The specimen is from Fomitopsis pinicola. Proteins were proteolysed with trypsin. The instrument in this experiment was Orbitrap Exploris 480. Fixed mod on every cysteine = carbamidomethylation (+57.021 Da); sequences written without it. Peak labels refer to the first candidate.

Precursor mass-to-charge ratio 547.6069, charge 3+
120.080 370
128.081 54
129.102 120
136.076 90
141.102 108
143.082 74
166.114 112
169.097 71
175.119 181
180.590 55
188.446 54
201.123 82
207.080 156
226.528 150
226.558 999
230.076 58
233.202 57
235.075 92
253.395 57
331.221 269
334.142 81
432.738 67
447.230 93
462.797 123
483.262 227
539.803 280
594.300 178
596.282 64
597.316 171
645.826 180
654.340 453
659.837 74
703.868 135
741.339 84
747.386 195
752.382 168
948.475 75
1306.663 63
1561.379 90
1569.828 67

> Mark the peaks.
- y11++, 654.340
- F immonium, 120.080
- y9++, 539.803
- y2, 331.221
- y8++, 483.262
- y13++, 747.386
- y1, 175.119
- y11-NH3++, 645.826
- y10++, 597.316
- a2, 207.080
- y12++, 703.868
- y2++, 166.114
- b2, 235.075
- b3, 334.142
- y7++, 432.738
- int(ND), 230.076

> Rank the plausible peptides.
M(ox)SVNDLTSALFDRR
Certainty: 0.99